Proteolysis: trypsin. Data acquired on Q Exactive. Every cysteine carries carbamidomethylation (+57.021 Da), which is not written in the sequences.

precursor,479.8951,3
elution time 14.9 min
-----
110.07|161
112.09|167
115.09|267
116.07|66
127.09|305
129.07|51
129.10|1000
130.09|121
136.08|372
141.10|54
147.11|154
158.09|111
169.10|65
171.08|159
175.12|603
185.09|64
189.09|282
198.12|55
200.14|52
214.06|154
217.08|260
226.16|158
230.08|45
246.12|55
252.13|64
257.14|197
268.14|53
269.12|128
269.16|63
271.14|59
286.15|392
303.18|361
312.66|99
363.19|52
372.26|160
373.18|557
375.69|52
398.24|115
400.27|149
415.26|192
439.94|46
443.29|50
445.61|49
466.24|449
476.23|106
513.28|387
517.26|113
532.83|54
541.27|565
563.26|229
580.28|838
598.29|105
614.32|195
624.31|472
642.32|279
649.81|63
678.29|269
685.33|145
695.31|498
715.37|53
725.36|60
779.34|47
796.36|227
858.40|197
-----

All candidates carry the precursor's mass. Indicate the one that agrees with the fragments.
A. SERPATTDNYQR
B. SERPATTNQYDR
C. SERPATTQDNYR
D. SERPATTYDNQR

SERPATTDNYQR, choice A. Count the b and y ions that match: 12 for A, 8 for B, 8 for C and 9 for D.

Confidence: 99%
Assigned peaks:
m/z 580.28: y4+
m/z 175.12: y1+
m/z 541.27: b5+
m/z 373.18: b3+
m/z 695.31: y5+
m/z 624.31: b6-H2O+
m/z 466.24: y3+
m/z 286.15: y2-NH3+
m/z 513.28: a5+
m/z 136.08: immonium Y
m/z 303.18: y2+
m/z 189.09: a2+
m/z 642.32: b6+
m/z 678.29: y5-NH3+
m/z 217.08: b2+
m/z 563.26: y4-NH3+
m/z 796.36: y6+
m/z 858.40: b8+
m/z 614.32: a6+
m/z 112.09: immonium R-NH3
m/z 158.09: y1-NH3+
m/z 312.66: b6-H2O++
m/z 169.10: internal PA
m/z 725.36: b7-H2O+
m/z 271.14: b5++
m/z 141.10: internal PA-CO
m/z 363.19: b7-H2O++
m/z 779.34: y6-NH3+
m/z 230.08: internal DN